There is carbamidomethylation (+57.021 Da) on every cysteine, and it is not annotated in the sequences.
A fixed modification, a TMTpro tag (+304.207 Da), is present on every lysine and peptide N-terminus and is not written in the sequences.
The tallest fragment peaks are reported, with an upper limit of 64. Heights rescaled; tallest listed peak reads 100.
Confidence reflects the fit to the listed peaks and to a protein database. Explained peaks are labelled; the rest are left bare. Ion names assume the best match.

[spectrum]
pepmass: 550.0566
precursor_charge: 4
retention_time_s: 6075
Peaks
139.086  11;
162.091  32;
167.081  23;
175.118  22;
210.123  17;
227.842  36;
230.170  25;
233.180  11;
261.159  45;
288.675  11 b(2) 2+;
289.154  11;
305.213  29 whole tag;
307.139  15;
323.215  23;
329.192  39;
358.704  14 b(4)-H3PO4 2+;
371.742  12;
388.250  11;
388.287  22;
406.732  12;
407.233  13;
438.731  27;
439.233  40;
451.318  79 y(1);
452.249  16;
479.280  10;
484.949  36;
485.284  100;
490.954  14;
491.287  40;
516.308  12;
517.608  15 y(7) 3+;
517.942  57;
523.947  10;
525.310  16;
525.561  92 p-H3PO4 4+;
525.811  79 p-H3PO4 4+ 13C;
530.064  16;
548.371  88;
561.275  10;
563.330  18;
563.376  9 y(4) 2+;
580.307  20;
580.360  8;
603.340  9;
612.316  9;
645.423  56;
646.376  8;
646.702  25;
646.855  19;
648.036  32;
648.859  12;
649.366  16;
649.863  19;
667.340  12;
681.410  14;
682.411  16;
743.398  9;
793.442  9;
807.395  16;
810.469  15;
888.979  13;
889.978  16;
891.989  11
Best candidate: RDAS(ph)EEELKK
Probability correct: 0.90
Formula: C73[13C]21H161N18[15N]6O32P | Calculated mass: 2196.1973 Da | Error: -0.0 ppm | Explained intensity: 21% | Bonds covered: 4 of 9 | Source protein: DnaJ homolog subfamily C member 21 (DNAJC21, Q5F1R6) | Protein positions: 12-21 | Neutral mass: 2196.197 Da

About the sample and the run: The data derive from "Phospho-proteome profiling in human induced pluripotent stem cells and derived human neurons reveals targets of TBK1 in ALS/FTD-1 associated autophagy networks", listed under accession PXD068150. Sample source (organism): Homo sapiens. The study identifies TBK1 phosphorylation targets linked to ALS/FTD by comparing isogenic induced pluripotent stem cell lines with different TBK1 genotypes, both as proliferating stem cells and as induced excitatory neurons. Samples were multiplexed with TMTpro 18-plex labels and analysed by phosphoproteomics normalised to protein abundance. Recorded for this sample: method: TMTpro 18-plex, Orbitrap HCD MS2. Protease for the digest: trypsin. Fragmentation was done with HCD.